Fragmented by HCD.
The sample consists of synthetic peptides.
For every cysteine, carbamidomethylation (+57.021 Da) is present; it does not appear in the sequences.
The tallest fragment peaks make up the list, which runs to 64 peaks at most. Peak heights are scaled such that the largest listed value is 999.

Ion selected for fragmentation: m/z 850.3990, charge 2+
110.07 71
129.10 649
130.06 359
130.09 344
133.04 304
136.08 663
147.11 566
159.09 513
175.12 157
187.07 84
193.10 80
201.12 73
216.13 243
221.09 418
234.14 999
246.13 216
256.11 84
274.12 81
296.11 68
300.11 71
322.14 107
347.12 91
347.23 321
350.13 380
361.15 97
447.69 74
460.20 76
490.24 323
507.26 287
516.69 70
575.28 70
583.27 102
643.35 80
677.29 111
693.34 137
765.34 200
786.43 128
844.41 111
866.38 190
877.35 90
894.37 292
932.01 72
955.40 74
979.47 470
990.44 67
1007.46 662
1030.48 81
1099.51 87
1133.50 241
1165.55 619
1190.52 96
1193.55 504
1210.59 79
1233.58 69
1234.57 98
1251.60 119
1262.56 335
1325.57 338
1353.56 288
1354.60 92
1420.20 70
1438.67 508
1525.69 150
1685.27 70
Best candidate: YGEVCRELWCLSK (prob. 0.99)
Formula: C74H114N20O22S2
Precursor error: -1.4 ppm
Intensity explained: 77%
Backbone bonds with an ion: 10 of 12
Measured neutral mass: 1698.783 Da
Interpreted peaks:
y1-18	129.10
y1-17	130.09
C(cam) immonium	133.04
Y immonium	136.08
y1	147.11
W immonium	159.09
int GE	187.07
a2	193.10
int LS	201.12
y2-18	216.13
b2	221.09
y2	234.14
int CL-28	246.13
int CL	274.12
a3	322.14
int WC	347.12
y3	347.23
b3	350.13
int CLS	361.15
b7(2+)	447.69
int LWC	460.20
y4-17	490.24
y4	507.26
b10(2+)	677.29
y5	693.34
b6	765.34
a7	866.38
b7-17	877.35
b7	894.37
a8	979.47
b8-17	990.44
b8	1007.46
a9	1165.55
b9	1193.55
y9-18	1233.58
y9-17	1234.57
y9	1251.60
a10	1325.57
b10	1353.56